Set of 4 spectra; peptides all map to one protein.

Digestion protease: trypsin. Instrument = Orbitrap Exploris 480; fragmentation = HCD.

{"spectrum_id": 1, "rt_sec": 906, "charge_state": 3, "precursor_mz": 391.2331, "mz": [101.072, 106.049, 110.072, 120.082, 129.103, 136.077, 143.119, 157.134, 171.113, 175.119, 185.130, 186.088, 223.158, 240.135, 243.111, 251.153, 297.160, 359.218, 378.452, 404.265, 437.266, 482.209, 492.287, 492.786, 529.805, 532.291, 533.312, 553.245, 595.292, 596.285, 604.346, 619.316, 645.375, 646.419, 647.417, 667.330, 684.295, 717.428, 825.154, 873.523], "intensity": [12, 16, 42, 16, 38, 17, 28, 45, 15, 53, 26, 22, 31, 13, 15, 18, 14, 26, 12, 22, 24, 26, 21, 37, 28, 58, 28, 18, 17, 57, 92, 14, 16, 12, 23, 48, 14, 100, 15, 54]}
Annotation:
175.12	y1 +R
404.27	y3 +TK
533.31	y4 +E
604.35	y5 +A
717.43	y6 +L
359.22	y6²⁺
873.52	y8 +GV
437.27	y8²⁺
529.81	y10²⁺ +GQ
171.11	b2 +LG
492.29	y9-H2O²⁺
492.79	y9-NH3²⁺
143.12	a2
157.13	int(LA-CO)
185.13	int(LA)
186.09	int(GQ)
243.11	int(GQG)
101.07	imm. Q
Ranking:
1. LGQGVLAETKR [confident, 99%]

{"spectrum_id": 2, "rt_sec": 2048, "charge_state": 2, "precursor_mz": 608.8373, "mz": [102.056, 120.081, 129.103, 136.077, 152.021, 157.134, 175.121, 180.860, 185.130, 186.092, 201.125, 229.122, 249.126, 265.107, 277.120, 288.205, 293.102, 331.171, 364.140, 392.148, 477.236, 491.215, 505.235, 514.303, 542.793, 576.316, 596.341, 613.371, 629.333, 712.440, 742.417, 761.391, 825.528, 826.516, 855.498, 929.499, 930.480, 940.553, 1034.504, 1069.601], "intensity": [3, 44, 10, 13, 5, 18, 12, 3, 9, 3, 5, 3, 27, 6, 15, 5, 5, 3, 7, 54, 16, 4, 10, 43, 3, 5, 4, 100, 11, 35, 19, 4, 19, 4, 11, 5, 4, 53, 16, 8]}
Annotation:
175.12	y1 +R
613.37	y5
712.44	y6 +V
825.53	y7 +I
940.55	y8 +D
1069.60	y9 +E
277.12	b2 +FE
392.15	b3 +D
505.24	b4 +I
596.34	y5-NH3
249.13	a2
477.24	a4
201.13	int(DI-CO)
229.12	int(DI)
102.06	imm. E
120.08	imm. F
Ranking:
1. FEDIVPILDR [confident, 99%]

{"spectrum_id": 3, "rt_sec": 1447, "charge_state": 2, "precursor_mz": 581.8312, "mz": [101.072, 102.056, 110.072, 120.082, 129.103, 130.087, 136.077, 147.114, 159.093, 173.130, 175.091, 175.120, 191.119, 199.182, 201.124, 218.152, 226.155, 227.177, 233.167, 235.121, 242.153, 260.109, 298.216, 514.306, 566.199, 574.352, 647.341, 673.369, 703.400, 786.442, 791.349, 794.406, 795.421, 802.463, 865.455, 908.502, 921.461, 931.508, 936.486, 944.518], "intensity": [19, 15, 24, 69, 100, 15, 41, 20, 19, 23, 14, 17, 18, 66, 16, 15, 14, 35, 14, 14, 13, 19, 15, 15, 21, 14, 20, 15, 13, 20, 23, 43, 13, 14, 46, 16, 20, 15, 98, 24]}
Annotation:
147.11	y1 +K
647.34	y6
794.41	y7 +F
865.46	y8 +A
936.49	y9 +A
227.18	b2 +LL
298.22	b3 +A
129.10	y1-H2O
130.09	y1-NH3
199.18	a2
101.07	imm. Q
102.06	imm. E
120.08	imm. F
Ranking:
1. LLAAFESQGVK [confident, 99%]

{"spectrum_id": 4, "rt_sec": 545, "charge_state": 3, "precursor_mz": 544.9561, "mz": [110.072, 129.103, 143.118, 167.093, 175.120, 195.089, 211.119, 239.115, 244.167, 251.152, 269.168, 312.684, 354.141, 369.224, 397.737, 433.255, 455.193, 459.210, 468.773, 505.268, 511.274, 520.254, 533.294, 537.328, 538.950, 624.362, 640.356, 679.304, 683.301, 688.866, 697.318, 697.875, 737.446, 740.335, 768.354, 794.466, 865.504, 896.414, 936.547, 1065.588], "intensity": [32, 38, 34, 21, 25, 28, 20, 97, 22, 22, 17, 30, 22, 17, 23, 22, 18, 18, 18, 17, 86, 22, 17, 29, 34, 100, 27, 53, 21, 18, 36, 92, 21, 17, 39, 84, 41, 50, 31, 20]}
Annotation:
244.17	y2 +PK
537.33	y4 +HR
269.17	y4²⁺
624.36	y5 +S
312.68	y5²⁺
737.45	y6 +L
369.22	y6²⁺
794.47	y7 +G
397.74	y7²⁺
865.50	y8 +A
433.26	y8²⁺
936.55	y9 +A
468.77	y9²⁺
1065.59	y10 +E
533.29	y10²⁺
640.36	y12²⁺ +TI
697.88	y13²⁺ +D
511.27	y14³⁺ +H
239.12	b2 +TH
354.14	b3 +D
455.19	b4 +T
697.32	b6 +IE
768.35	b7 +A
896.41	b9 +AG
129.10	y1-H2O
688.87	y13-H2O²⁺
679.30	b6-H2O
211.12	a2
538.95	parent-H2O³⁺
459.21	int(DTIE)
110.07	imm. H
Ranking:
1. THDTIEAAGLSHRPK [confident, 99%]

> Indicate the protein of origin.
YcaO domain-containing protein (C3Y92_13640, A0A4P6HLY3, Solidesulfovibrio carbinolicus).

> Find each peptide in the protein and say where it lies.
THDTIEAAGLSHRPK (2-16), LGQGVLAETKR (42-52), LLAAFESQGVK (237-247), FEDIVPILDR (484-493).

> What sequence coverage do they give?
47 of the 582 residues, or 8%.